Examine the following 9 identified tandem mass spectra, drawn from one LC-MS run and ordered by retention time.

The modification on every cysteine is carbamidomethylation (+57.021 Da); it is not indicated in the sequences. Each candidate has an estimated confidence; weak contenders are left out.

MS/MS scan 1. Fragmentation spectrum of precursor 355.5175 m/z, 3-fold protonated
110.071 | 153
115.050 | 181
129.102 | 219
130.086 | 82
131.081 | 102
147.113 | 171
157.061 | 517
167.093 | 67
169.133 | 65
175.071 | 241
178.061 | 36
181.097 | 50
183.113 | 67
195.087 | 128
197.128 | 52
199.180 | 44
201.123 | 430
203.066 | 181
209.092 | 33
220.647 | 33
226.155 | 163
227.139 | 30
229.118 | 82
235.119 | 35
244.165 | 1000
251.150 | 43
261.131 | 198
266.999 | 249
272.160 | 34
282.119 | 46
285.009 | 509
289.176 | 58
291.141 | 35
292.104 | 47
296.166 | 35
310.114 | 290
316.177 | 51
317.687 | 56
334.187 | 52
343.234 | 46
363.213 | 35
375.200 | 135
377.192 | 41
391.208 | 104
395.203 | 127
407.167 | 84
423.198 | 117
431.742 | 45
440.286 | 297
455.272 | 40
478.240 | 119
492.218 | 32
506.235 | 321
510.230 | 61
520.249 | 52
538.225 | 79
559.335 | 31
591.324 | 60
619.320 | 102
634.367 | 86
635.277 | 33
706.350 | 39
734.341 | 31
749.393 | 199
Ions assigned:
| m/z | ion |
|---|---|
| 147.11 | y1 |
| 244.17 | y2 |
| 343.23 | y3 |
| 440.29 | y4 |
| 220.65 | y4++ |
| 289.18 | y5++ |
| 634.37 | y6 |
| 317.69 | y6++ |
| 749.39 | y7 |
| 375.20 | y7++ |
| 431.74 | y8++ |
| 203.07 | b2 |
| 129.10 | y1-H2O |
| 130.09 | y1-NH3 |
| 226.16 | y2-H2O |
| 227.14 | y2-NH3 |
| 175.07 | a2 |
| 310.11 | int DGH |
| 334.19 | int HPV |
| 391.21 | int GHPV |
| 407.17 | int DGHP |
| 423.20 | int LDGH |
| 110.07 | Imm-H |
Interpretation: SDLDGHPVPK
Probability correct: 0.99
Order not fixed by the main ion series: S1-D2

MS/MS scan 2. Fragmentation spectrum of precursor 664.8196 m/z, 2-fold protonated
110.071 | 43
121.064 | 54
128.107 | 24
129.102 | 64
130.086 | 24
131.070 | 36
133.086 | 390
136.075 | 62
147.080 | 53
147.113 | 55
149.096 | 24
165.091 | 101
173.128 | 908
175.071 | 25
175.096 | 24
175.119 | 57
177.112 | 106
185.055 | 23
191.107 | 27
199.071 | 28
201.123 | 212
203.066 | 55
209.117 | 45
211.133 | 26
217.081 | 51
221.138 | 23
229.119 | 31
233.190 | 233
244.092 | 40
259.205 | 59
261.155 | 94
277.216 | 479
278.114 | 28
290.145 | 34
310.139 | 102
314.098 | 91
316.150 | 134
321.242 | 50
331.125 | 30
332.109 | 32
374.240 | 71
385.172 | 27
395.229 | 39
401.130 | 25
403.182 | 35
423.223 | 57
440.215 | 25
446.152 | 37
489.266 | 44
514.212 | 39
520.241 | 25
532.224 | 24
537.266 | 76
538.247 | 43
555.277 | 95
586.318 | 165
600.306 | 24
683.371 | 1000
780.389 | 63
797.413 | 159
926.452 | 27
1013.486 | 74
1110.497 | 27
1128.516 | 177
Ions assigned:
| m/z | ion |
|---|---|
| 147.11 | y1 |
| 261.16 | y2 |
| 374.24 | y3 |
| 489.27 | y4 |
| 586.32 | y5 |
| 683.37 | y6 |
| 797.41 | y7 |
| 926.45 | y8 |
| 1013.49 | y9 |
| 1128.52 | y10 |
| 201.12 | b2 |
| 316.15 | b3 |
| 403.18 | b4 |
| 532.22 | b5 |
| 129.10 | y1-H2O |
| 130.09 | y1-NH3 |
| 780.39 | y7-NH3 |
| 1110.50 | y10-H2O |
| 385.17 | b4-H2O |
| 514.21 | b5-H2O |
| 173.13 | a2 |
| 175.07 | int DS-CO |
| 185.06 | int DS-H2O |
| 199.07 | int SE-H2O |
| 203.07 | int DS |
| 217.08 | int SE |
| 229.12 | int ID |
| 244.09 | int EN |
| 310.14 | int PPD |
| 314.10 | int DSE-H2O |
| 331.13 | int SEN |
| 332.11 | int DSE |
| 423.22 | int PPDL |
| 440.22 | int PDLN |
| 446.15 | int DSEN |
| 537.27 | int PPDLN |
Interpretation: SIDSENPPDLNK
Probability correct: 0.99
Order not fixed by the main ion series: S1-I2

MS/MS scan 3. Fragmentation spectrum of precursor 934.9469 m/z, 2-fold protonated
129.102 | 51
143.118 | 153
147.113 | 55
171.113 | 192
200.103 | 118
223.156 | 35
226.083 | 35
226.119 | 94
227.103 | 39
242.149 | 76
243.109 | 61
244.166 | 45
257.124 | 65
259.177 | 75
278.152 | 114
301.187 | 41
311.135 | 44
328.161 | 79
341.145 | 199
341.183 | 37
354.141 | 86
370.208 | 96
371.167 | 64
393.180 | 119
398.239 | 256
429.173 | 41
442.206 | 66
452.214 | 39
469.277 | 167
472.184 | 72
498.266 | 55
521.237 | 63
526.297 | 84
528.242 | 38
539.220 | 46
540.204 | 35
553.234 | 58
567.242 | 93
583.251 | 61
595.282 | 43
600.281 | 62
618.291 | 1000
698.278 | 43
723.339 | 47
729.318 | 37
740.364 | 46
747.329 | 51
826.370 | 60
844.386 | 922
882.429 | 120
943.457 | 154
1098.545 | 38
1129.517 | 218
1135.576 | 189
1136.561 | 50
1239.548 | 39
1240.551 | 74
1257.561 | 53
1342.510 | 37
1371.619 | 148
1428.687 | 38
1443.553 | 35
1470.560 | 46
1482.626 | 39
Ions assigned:
| m/z | ion |
|---|---|
| 147.11 | y1 |
| 278.15 | y2 |
| 393.18 | y3 |
| 521.24 | y4 |
| 618.29 | y5 |
| 747.33 | y6 |
| 844.39 | y7 |
| 943.46 | y8 |
| 1129.52 | y10 |
| 1371.62 | y12 |
| 171.11 | b2 |
| 242.15 | b3 |
| 370.21 | b4 |
| 498.27 | b5 |
| 740.36 | b7 |
| 129.10 | y1-H2O |
| 600.28 | y5-H2O |
| 729.32 | y6-H2O |
| 826.37 | y7-H2O |
| 528.24 | y9-NH3++ |
| 1240.55 | y11-NH3 |
| 595.28 | b6-NH3 |
| 723.34 | b7-NH3 |
| 143.12 | a2 |
| 200.10 | int AQ |
| 226.12 | int PQ |
| 227.10 | int PE |
| 243.11 | int QN |
| 257.12 | int QQ |
| 328.16 | int AQQ |
| 341.15 | int PQD |
| 371.17 | int QQN |
| 429.17 | int NQGE |
| 442.21 | int AQQN |
| 452.21 | int PEPQ |
| 472.18 | int PQDM |
| 567.24 | int PEPQD |
| 698.28 | int PEPQDM |
Interpretation: AVAQQNQGEVPEPQDMK
Probability correct: 0.99
Order not fixed by the main ion series: A1-V2, N6-Q7, G8-E9

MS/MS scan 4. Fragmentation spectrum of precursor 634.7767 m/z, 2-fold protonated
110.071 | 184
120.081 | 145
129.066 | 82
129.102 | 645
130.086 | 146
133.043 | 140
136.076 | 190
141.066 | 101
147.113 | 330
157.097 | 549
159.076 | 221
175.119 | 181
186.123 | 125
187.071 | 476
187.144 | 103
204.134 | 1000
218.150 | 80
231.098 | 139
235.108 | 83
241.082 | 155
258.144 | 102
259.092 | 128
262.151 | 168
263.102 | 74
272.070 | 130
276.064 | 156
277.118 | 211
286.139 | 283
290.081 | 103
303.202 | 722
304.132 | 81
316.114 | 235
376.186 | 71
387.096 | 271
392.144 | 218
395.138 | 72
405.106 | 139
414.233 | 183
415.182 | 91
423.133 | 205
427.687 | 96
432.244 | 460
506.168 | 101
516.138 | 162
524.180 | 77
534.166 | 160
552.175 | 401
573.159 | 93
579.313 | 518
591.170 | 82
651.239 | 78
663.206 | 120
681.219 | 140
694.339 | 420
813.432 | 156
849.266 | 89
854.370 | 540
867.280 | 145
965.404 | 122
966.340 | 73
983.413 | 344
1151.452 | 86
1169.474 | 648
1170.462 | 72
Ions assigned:
| m/z | ion |
|---|---|
| 147.11 | y1 |
| 204.13 | y2 |
| 303.20 | y3 |
| 432.24 | y4 |
| 579.31 | y5 |
| 694.34 | y6 |
| 854.37 | y7 |
| 427.69 | y7++ |
| 983.41 | y8 |
| 1169.47 | y10 |
| 157.10 | b2 |
| 286.14 | b3 |
| 415.18 | b4 |
| 966.34 | b8 |
| 130.09 | y1-NH3 |
| 186.12 | y2-H2O |
| 414.23 | y4-H2O |
| 965.40 | y8-H2O |
| 129.10 | a2 |
| 258.14 | a3 |
| 159.08 | int GE-CO |
| 187.07 | int GE |
| 231.10 | int EE-CO |
| 235.11 | int DF-CO |
| 241.08 | int EE-H2O |
| 259.09 | int EE |
| 263.10 | int DF |
| 272.07 | int EC-H2O |
| 276.06 | int CD |
| 277.12 | int FE |
| 290.08 | int EC |
| 316.11 | int GEE |
| 376.19 | int FEV |
| 387.10 | int ECD-H2O |
| 392.14 | int DFE |
| 405.11 | int ECD |
| 423.13 | int CDF |
| 552.18 | int ECDF |
| 120.08 | Imm-F |
| 133.04 | Imm-C(cam) |
Interpretation: VGEECDFEVGK
Probability correct: 0.99
Order not fixed by the main ion series: none

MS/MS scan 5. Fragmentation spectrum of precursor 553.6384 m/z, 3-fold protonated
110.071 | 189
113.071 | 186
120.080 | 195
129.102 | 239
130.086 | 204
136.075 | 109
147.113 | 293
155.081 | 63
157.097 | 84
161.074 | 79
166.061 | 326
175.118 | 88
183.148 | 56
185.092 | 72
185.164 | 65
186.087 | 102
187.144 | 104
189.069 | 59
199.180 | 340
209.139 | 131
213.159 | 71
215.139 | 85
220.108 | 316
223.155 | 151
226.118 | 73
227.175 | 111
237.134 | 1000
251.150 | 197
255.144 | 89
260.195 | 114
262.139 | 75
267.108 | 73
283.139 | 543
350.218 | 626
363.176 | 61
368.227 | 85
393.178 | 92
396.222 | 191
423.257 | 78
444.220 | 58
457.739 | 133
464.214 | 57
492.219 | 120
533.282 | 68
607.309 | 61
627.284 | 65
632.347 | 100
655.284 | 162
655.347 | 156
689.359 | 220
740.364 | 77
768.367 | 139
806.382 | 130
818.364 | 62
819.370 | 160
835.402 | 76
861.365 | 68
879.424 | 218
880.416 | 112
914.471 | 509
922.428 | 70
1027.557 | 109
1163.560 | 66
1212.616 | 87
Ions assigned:
| m/z | ion |
|---|---|
| 147.11 | y1 |
| 260.20 | y2 |
| 423.26 | y3 |
| 689.36 | y5 |
| 914.47 | y7 |
| 457.74 | y7++ |
| 1027.56 | y8 |
| 655.35 | y11++ |
| 237.13 | b2 |
| 350.22 | b3 |
| 632.35 | b6 |
| 129.10 | y1-H2O |
| 130.09 | y1-NH3 |
| 209.14 | a2 |
| 155.08 | int PG |
| 186.09 | int GQ |
| 223.16 | int HL-CO |
| 226.12 | int PQ |
| 251.15 | int HL |
| 267.11 | int HE |
| 283.14 | int PGQ |
| 363.18 | int PQH |
| 396.22 | int LPGQ |
| 492.22 | int PQHE |
| 655.28 | int PQHEY |
| 768.37 | int PQHEYL |
| 110.07 | Imm-H |
| 136.08 | Imm-Y |
Interpretation: VHLPGQLPQHEYLK
Probability correct: 0.99
Order not fixed by the main ion series: V1-H2, P4-Q6, P8-Q9, H10-E11

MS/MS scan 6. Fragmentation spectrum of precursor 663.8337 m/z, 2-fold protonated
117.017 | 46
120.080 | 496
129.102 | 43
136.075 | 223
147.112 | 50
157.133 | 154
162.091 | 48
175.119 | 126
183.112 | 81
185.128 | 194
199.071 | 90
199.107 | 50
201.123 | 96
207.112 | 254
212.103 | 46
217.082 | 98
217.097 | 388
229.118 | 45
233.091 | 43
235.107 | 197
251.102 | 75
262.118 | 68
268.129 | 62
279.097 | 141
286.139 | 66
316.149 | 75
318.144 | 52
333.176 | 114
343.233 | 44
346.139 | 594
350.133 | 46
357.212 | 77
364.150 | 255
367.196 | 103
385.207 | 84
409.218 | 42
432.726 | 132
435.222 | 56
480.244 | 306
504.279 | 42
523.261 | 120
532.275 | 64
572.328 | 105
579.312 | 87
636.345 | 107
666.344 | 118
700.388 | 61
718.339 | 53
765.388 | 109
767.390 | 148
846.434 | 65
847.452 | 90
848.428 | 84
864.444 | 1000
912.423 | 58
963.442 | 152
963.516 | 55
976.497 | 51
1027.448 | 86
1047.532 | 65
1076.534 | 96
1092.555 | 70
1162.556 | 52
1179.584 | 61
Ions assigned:
| m/z | ion |
|---|---|
| 147.11 | y1 |
| 333.18 | y3 |
| 480.24 | y4 |
| 579.31 | y5 |
| 666.34 | y6 |
| 767.39 | y7 |
| 864.44 | y8 |
| 432.73 | y8++ |
| 963.52 | y9 |
| 1092.56 | y10 |
| 1179.58 | y11 |
| 235.11 | b2 |
| 364.15 | b3 |
| 129.10 | y1-H2O |
| 316.15 | y3-NH3 |
| 846.43 | y8-H2O |
| 217.10 | b2-H2O |
| 346.14 | b3-H2O |
| 207.11 | a2 |
| 199.07 | int SE-H2O |
| 199.11 | int PT |
| 201.12 | int EV-CO |
| 217.08 | int SE |
| 229.12 | int EV |
| 268.13 | int PTS-H2O |
| 286.14 | int PTS |
| 385.21 | int VPTS |
| 435.22 | int TSVF |
| 532.28 | int PTSVF |
| 120.08 | Imm-F |
Interpretation: FSEVPTSVFGEK
Probability correct: 0.99
Order not fixed by the main ion series: G10-E11

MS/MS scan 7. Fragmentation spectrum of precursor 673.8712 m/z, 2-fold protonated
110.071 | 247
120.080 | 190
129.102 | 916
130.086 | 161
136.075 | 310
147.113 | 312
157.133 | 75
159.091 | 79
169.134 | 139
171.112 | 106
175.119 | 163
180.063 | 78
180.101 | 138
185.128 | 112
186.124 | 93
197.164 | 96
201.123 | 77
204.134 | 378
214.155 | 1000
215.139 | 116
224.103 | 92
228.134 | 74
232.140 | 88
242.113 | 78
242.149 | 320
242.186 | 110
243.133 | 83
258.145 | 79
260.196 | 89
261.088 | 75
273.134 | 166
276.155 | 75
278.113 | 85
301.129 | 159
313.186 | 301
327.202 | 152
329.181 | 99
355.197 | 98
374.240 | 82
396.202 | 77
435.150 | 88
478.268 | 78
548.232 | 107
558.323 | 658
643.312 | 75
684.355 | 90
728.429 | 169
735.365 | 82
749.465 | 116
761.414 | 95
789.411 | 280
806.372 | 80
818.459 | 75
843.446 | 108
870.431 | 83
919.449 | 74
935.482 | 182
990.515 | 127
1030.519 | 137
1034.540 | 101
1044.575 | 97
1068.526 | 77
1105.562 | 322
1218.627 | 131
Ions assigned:
| m/z | ion |
|---|---|
| 147.11 | y1 |
| 204.13 | y2 |
| 374.24 | y4 |
| 558.32 | y6 |
| 728.43 | y8 |
| 990.52 | y10 |
| 1218.63 | y12 |
| 242.19 | b2 |
| 789.41 | b7 |
| 1030.52 | b10 |
| 129.10 | y1-H2O |
| 130.09 | y1-NH3 |
| 186.12 | y2-H2O |
| 327.20 | y7-H2O++ |
| 761.41 | a7 |
| 224.10 | int PSG-H2O |
| 228.13 | int GIG |
| 242.11 | int PSG |
| 258.15 | int SGI |
| 355.20 | int GLPS |
| 435.15 | int DFDG |
| 120.08 | Imm-F |
Interpretation: KLDFDGLPSGIGK
Probability correct: 0.99
Order not fixed by the main ion series: F4-D5, G6-L7, P8-S9

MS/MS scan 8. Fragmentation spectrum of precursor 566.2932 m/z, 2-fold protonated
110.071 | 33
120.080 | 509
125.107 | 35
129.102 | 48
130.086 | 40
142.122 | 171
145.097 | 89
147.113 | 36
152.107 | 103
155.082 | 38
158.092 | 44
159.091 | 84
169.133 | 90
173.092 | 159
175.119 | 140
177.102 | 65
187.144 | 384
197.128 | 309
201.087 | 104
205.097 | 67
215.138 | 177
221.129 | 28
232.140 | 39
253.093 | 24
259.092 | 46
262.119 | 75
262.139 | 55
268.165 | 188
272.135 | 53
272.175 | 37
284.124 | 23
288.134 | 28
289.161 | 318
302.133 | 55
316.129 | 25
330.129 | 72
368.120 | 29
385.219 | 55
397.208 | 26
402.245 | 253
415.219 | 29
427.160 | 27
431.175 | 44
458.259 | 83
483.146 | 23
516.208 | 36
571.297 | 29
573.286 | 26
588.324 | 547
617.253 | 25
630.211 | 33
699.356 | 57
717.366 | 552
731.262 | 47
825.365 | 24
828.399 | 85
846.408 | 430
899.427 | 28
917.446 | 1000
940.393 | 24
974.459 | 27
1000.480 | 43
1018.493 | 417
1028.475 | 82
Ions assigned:
| m/z | ion |
|---|---|
| 175.12 | y1 |
| 232.14 | y2 |
| 289.16 | y3 |
| 402.25 | y4 |
| 588.32 | y5 |
| 717.37 | y6 |
| 846.41 | y7 |
| 917.45 | y8 |
| 1018.49 | y9 |
| 215.14 | b2 |
| 415.22 | b4 |
| 158.09 | y1-NH3 |
| 272.14 | y3-NH3 |
| 385.22 | y4-NH3 |
| 571.30 | y5-NH3 |
| 699.36 | y6-H2O |
| 828.40 | y7-H2O |
| 899.43 | y8-H2O |
| 1000.48 | y9-H2O |
| 197.13 | b2-H2O |
| 268.17 | b3-H2O |
| 397.21 | b4-H2O |
| 187.14 | a2 |
| 145.10 | int TA-CO |
| 155.08 | int TA-H2O |
| 173.09 | int TA |
| 201.09 | int AE |
| 259.09 | int EE |
| 284.12 | int TAE-H2O |
| 288.13 | int EW-CO |
| 302.13 | int TAE |
| 316.13 | int EW |
| 330.13 | int AEE |
| 431.18 | int TAEE |
| 516.21 | int AEEW |
| 159.09 | Imm-W |
Interpretation: LTAEEWLGGR
Probability correct: 0.99
Order not fixed by the main ion series: none

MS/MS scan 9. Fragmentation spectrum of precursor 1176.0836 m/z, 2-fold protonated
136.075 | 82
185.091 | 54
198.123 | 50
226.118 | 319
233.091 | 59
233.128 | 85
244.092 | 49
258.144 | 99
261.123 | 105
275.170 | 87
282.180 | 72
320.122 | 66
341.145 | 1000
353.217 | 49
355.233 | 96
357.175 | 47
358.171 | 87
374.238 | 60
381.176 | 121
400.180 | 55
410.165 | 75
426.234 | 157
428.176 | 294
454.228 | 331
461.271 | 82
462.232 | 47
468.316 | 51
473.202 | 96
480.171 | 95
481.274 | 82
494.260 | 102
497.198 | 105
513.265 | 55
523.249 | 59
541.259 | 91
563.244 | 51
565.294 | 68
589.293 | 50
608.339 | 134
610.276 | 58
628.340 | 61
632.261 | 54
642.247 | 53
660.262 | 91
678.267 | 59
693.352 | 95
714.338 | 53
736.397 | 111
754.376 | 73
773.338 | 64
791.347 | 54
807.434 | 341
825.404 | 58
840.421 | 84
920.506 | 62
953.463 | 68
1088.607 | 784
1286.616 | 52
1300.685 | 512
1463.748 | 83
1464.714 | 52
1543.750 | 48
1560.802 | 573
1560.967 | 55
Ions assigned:
| m/z | ion |
|---|---|
| 275.17 | y2 |
| 374.24 | y3 |
| 461.27 | y4 |
| 608.34 | y5 |
| 736.40 | y6 |
| 807.43 | y7 |
| 1088.61 | y10 |
| 1300.69 | y12 |
| 1463.75 | y13 |
| 1560.80 | y14 |
| 563.24 | b5 |
| 678.27 | b6 |
| 791.35 | b7 |
| 258.14 | y2-NH3 |
| 233.09 | b2-H2O |
| 320.12 | b3-H2O |
| 660.26 | b6-H2O |
| 773.34 | b7-H2O |
| 185.09 | int SP |
| 198.12 | int PQ-CO |
| 226.12 | int PQ |
| 233.13 | int PY-CO |
| 244.09 | int QD |
| 261.12 | int PY |
| 282.18 | int PAI |
| 341.15 | int PQD |
| 353.22 | int PAIA |
| 357.18 | int QDL |
| 381.18 | int PDPA |
| 400.18 | int SSPQ |
| 428.18 | int SPQD |
| 454.23 | int PQDL |
| 462.23 | int QFSV |
| 473.20 | int PYPD |
| 481.27 | int PAIAQ |
| 494.26 | int PDPAI |
| 565.29 | int PDPAIA |
| 628.34 | int PAIAQF |
| 714.34 | int PQDLPY |
| 136.08 | Imm-Y |
Interpretation: YSSPQDLPYPDPAIAQFSVQK
Probability correct: 0.99
Order not fixed by the main ion series: Y1-Q5, P10-D11, P12-I14, Q20-K21

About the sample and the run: The specimen is from Homo sapiens. Sample details: clinical group: histologically normal; time: adult; material: B cells; extract: basic reversed-phase peptide fractionation; method: basic reversed-phase fractionation, LTQ Orbitrap Elite; fraction: 14. Precursor fragmentation: HCD.